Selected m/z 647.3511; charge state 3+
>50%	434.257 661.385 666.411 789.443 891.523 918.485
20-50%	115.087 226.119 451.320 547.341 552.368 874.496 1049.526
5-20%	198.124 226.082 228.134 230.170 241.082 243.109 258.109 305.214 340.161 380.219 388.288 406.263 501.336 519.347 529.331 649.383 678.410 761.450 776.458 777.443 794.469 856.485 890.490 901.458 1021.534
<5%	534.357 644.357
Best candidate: [TMTpro]-ELNQEMPQNTK[TMTpro] - 0.99
Mods: a TMTpro tag on the N-terminus and a TMTpro tag on K11; Formula: C70[13C]14H140N18[15N]4O27S; Mass error: -0.8 ppm; Bond coverage: 10 of 10; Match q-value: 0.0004; Protein: Acetyltransferase component of pyruvate dehydrogenase complex (DLAT, A0A9F5ITD0); Location: 362-372; Species: Python bivittatus; Measured neutral mass: 1939.031 Da; Stretches of unproven order: none
Peak annotations: {"198.124": "int PQ-CO", "226.119": "int PQ", "228.134": "int LN", "243.109": "int NQ", "258.109": "int QE", "305.214": "intact tag", "340.161": "int PQN", "406.263": "a1", "434.257": "b1", "451.320": "y1", "519.347": "a2", "529.331": "b2-H2O", "534.357": "y2-H2O", "547.341": "b2", "552.368": "y2", "644.357": "b3-NH3", "649.383": "y3-NH3", "661.385": "b3", "666.411": "y3", "761.450": "a4", "776.458": "y4-H2O", "777.443": "y4-NH3", "789.443": "b4", "794.469": "y4", "874.496": "y5-NH3", "890.490": "a5", "891.523": "y5", "901.458": "b5-NH3", "918.485": "b5", "1021.534": "a6", "1049.526": "b6"}

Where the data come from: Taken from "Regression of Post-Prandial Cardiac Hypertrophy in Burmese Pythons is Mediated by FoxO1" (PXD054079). Species sampled: Python bivittatus. Recorded for this sample: material: heart ventricle tissue; mixed: pooled feeding timepoints (TMT multiplex). Peptides were produced with trypsin as the protease. Tandem mass spectra were obtained on Q Exactive HF-X. Note that fragments of known charge are reported as if singly charged.